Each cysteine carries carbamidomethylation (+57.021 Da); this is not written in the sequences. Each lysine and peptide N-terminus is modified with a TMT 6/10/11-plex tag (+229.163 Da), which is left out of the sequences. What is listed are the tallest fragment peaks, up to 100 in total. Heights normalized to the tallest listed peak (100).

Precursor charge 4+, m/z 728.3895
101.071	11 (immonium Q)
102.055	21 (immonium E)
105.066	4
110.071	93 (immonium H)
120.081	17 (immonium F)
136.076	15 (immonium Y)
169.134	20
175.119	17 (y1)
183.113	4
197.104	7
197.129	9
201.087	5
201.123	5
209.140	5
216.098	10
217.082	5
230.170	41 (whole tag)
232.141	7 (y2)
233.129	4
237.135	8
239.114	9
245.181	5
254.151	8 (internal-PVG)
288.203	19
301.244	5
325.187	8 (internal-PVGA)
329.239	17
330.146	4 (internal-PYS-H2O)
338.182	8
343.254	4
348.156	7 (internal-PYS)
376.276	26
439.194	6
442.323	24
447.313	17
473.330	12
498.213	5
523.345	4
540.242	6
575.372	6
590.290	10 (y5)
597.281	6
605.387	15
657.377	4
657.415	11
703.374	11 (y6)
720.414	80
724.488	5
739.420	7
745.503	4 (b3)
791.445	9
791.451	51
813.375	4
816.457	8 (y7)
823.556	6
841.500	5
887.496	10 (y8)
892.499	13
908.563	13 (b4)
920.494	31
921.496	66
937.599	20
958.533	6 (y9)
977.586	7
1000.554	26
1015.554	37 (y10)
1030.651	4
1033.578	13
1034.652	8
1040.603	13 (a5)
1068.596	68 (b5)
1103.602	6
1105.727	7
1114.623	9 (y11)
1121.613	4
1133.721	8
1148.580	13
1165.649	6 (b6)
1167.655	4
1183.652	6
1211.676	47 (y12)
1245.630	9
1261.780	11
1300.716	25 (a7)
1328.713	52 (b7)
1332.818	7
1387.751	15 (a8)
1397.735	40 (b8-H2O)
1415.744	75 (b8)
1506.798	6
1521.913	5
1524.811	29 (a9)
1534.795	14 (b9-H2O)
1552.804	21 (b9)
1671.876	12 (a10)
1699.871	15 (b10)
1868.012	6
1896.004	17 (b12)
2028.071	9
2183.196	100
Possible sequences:
  KSAYCPYSHFPVGAALLTQEGR - 0.99
Modifications: only the fixed ones; Chemical formula: C126[13C]8H206N32[15N]2O36S; Mass error: +0.9 ppm; Cleavages seen: 17 of 21; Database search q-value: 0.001; Source protein: Cytidine deaminase (CDA, P32320); Order not shown by the fragments: K1-A3, T18-E20

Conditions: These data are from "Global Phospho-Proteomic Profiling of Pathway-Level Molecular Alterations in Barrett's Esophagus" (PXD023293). Taxonomy: Homo sapiens. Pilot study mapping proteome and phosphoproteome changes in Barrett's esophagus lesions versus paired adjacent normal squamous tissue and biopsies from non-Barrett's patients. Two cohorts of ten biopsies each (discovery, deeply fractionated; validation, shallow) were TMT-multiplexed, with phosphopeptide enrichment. Sample details: material: esophageal biopsy; multiplexed: Barrett's esophagus, paired adjacent normal and non-Barrett's control biopsies. Proteins were cut into peptides with trypsin. Acquired on Q Exactive HF-X. Fragment m/z values are singly charged equivalents where a charge could be assigned, and as recorded otherwise.